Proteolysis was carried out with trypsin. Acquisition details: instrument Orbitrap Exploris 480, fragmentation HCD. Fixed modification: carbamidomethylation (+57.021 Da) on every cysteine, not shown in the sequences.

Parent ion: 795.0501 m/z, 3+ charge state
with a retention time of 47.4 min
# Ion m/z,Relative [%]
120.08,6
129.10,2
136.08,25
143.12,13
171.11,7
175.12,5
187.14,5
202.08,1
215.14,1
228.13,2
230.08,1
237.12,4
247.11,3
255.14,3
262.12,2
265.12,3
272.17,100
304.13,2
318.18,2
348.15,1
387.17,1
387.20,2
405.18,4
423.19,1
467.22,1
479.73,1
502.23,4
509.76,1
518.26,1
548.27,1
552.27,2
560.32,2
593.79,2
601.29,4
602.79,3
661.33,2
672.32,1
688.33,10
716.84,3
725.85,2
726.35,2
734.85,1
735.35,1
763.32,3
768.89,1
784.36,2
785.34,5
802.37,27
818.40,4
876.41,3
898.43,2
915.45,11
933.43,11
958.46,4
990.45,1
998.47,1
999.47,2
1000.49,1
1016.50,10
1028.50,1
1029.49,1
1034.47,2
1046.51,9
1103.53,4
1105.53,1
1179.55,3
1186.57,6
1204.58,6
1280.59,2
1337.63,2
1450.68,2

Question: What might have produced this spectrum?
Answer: AVFNKEEDIGTYTINSVDDPR - 0.99

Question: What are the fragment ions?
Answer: {"y1": 175.12, "y2": 272.17, "y3": 387.20, "y4": 502.23, "y5": 601.29, "y6": 688.33, "y7": 802.37, "y8": 915.45, "y9": 1016.50, "y12": 1337.63, "b2": 171.11, "b3": 318.18, "b5": 560.32, "b7": 818.40, "b8": 933.43, "b8²⁺": 467.22, "b9": 1046.51, "b10": 1103.53, "b10²⁺": 552.27, "b11": 1204.58, "b11²⁺": 602.79, "b13²⁺": 734.85, "y2-NH3": 255.14, "y7-H2O": 784.36, "y7-NH3": 785.34, "y8-NH3": 898.43, "y9-NH3": 999.47, "b9-H2O": 1028.50, "b9-NH3": 1029.49, "b11-H2O": 1186.57, "b11-H2O²⁺": 593.79, "b13-H2O": 1450.68, "b13-H2O²⁺": 725.85, "a2": 143.12, "int(TI-CO)": 187.14, "int(NS)": 202.08, "int(TI)": 215.14, "int(IN)": 228.13, "int(TY-CO)": 237.12, "int(TY-H2O)": 247.11, "int(FN)": 262.12, "int(TY)": 265.12, "int(GTYT)": 423.19, "F immonium": 120.08, "Y immonium": 136.08, "b13-H2O²⁺+i": 726.35, "b13²⁺+i": 735.35}